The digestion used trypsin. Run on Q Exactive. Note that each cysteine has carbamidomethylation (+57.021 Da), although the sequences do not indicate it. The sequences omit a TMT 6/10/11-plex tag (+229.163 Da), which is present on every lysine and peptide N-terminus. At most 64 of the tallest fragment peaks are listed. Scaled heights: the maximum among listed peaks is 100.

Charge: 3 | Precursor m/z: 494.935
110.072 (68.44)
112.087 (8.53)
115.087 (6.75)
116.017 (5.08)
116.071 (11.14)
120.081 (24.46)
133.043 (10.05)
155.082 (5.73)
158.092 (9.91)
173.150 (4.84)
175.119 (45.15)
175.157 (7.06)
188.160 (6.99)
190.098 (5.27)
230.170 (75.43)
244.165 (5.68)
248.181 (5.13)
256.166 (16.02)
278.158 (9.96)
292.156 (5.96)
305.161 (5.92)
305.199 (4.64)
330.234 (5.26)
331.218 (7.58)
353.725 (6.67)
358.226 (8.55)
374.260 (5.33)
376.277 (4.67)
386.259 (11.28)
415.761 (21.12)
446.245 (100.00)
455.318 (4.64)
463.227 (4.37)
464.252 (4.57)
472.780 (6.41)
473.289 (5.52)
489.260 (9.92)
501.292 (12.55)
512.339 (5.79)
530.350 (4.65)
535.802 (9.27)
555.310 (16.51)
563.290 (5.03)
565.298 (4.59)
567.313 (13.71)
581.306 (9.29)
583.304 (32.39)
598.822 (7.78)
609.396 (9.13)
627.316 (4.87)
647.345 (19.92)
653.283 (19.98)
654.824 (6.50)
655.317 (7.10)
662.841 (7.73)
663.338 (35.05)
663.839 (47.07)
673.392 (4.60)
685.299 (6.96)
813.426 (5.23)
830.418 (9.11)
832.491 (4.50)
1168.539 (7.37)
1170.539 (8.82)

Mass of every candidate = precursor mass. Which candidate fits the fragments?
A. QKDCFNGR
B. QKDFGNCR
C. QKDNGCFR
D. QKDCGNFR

QKDNGCFR, candidate C. A count of matched b and y ions gives 5 for A, 5 for B, 8 for C and 6 for D.

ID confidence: 0.99
Marked peaks:
R-NH3 immonium: 112.087
F immonium: 120.081
C(cam) immonium: 133.043
y1-NH3: 158.092
y1: 175.119
cleaved tag: 230.170
y2-NH3: 305.161
a1: 330.234
b1: 358.226
b3^2: 415.761
b4^2: 472.780
parent-NH3^3: 489.260
b5^2: 501.292
y7^2: 563.290
b6^2: 581.306
y5: 653.283